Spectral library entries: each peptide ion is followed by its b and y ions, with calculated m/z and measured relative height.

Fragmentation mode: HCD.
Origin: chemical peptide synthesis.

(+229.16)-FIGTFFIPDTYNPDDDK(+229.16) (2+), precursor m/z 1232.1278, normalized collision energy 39
376.276|91 y1
377.239|80 b1
490.323|38 b2
491.303|52 y2
547.344|27 b3
606.330|37 y3
648.392|52 b4
721.357|3 y4
795.460|69 b5
818.409|75 y5
932.452|18 y6
942.529|100 b6
1055.613|43 b7
1095.516|5 y7
1196.563|13 y8
1267.692|4 b9
1408.643|43 y10
1521.727|3 y11

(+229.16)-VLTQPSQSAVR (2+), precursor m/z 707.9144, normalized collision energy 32
175.119|44 y1
329.239|78 b1
442.323|44 b2
543.370|33 b3
671.429|78 b4
744.400|78 y7
872.458|22 y8
973.506|67 y9
1086.590|100 y10
1141.641|11 b9
1240.710|22 b10

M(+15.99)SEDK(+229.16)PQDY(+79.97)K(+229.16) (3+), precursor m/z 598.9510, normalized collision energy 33
235.075|10 b2
364.117|4 b3
376.276|10 y1
418.705|12 b5++
431.699|2 y4++
467.231|2 b6++
479.144|3 b4
480.225|100 y5++
619.305|11 y2
658.854|12 y6++
716.368|10 y7++
734.332|15 y3
780.889|6 y8++
824.405|6 y9++
836.402|17 b5
959.444|20 y5

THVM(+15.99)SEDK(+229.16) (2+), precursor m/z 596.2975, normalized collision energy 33
239.114|100 b2
338.182|58 b3
376.276|18 y1
485.218|12 b4
491.303|15 y2
545.774|29 y7++
620.345|10 y3
707.377|36 y4
854.413|37 y5
953.481|38 y6

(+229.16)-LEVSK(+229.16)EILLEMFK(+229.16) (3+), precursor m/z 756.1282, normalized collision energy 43
343.254|32 b1
376.276|55 y1
472.297|70 b2
508.331|15 b5++
523.344|39 y2
571.365|25 b3
572.853|100 b6++
629.395|52 b7++
654.385|40 y3
658.397|16 b4
685.937|45 b8++
742.479|16 b9++
783.427|32 y4
804.994|1 y9++
807.000|26 b10++
848.510|4 y10++
872.520|4 b11++
896.511|28 y5
898.044|4 y11++
962.565|8 y12++
1009.595|20 y6
1015.655|5 b5
1122.679|10 y7
1144.698|16 b6
1251.722|7 y8
1257.782|6 b7
1370.866|7 b8
1483.950|3 b9
1612.993|3 b10

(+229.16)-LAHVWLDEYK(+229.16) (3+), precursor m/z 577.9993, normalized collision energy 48
276.179|24 b3++
343.254|38 b1
376.276|21 y1
414.291|100 b2
418.753|1 b5++
475.295|1 b6++
539.339|14 y2
551.350|61 b3
650.419|8 b4
668.382|9 y3
783.409|8 y4
896.493|3 y5

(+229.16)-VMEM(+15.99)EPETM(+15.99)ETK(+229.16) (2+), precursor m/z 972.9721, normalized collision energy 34
329.239|100 b1
376.276|53 y1
460.279|47 b2
477.323|68 y2
589.322|58 b3
606.366|26 y3
736.357|11 b4
753.401|16 y4
854.449|11 y5
865.400|32 b5
1080.544|26 y7

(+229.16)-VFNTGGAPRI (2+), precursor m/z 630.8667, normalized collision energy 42
132.102|2 y1
288.203|2 y2
329.239|100 b1
385.256|27 y3
456.293|5 y4
476.307|41 b2
513.314|7 y5
565.319|10 b9++
570.336|20 y6
590.350|31 b3
671.383|16 y7
691.398|16 b4
748.419|20 b5
785.426|18 y8
805.441|81 b6
876.478|41 b7
932.495|46 y9

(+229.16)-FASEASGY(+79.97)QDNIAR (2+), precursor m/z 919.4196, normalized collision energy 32
175.119|15 y1
246.156|7 y2
359.240|3 y3
377.239|18 b1
448.276|16 b2
473.283|40 y4
535.308|9 b3
588.310|3 y5
664.350|18 b4
716.369|2 y6
735.387|13 b5
822.419|8 b6
879.441|100 b7
1016.420|4 y8
1103.452|7 y9
1122.471|3 b8
1174.489|8 y10
1250.529|2 b9
1303.531|2 y11
1365.556|11 b10
1390.563|7 y12
1461.601|7 y13
1479.599|3 b11
1592.683|2 b12
1663.720|4 b13

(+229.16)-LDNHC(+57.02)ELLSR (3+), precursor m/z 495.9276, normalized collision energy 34
175.119|26 y1
262.151|16 y2
343.254|7 b1
355.195|40 b4++
375.235|29 y3
389.200|9 y6++
435.210|24 b5++
457.729|22 y7++
458.281|81 b2
488.319|53 y4
499.732|41 b6++
514.751|29 y8++
556.274|16 b7++
572.324|100 b3
612.816|2 b8++
617.362|79 y5
656.332|2 b9++
709.383|24 b4
777.392|90 y6

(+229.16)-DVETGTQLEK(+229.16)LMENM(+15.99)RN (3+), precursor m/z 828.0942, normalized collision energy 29
289.162|9 y2
345.197|100 b1
444.266|27 b2
550.240|18 y4
573.308|55 b3
640.836|18 y8++
674.356|27 b4
705.358|9 y9++
731.377|18 b5
780.438|91 b10++
810.323|9 y6
832.425|27 b6
836.980|82 b11++
902.500|36 b12++
955.487|9 y14++
960.484|18 b7
967.021|73 b13++
1024.043|27 b14++
1069.543|18 y16++
1073.568|18 b8
1202.610|18 b9

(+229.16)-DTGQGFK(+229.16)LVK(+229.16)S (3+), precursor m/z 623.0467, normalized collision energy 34
345.197|100 b1
446.245|22 b2
463.308|57 y2
503.266|15 b3
516.863|26 y5++
562.376|42 y3
590.397|23 y6++
596.840|92 b7++
618.908|38 y7++
631.325|24 b4
653.382|59 b8++
675.460|37 y4
682.937|12 y8++
688.346|15 b5
702.916|41 b9++
711.448|29 y9++
761.971|70 y10++
835.415|11 b6
1032.718|3 y5

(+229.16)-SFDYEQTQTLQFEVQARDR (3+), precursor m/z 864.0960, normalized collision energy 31
175.119|68 y1
290.146|7 y2
317.202|11 b1
323.175|4 y5++
372.709|23 y6++
446.247|3 y3
464.271|4 b2
510.765|5 y8++
574.794|7 y9++
579.298|65 b3
631.336|8 y10++
645.343|5 y5
681.860|5 y11++
742.361|18 b4
744.411|7 y6
745.889|5 y12++
796.413|7 y13++
860.442|25 y14++
871.404|38 b5
873.454|7 y7
924.964|7 y15++
999.462|26 b6
1006.495|83 y16++
1020.522|11 y8
1064.009|12 y17++
1100.510|22 b7
1137.543|18 y18++
1148.581|6 y9
1151.071|9 b17++
1208.585|100 b18++
1228.568|11 b8
1329.616|11 b9
1442.700|9 b10

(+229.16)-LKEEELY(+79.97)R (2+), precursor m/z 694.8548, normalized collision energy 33
175.119|100 y1
418.149|19 y2
471.349|36 b2
531.233|42 y3
600.392|45 b3
660.275|14 y4
729.434|44 b4
789.318|29 y5
858.477|65 b5
918.360|18 y6
971.561|33 b6
1214.591|42 b7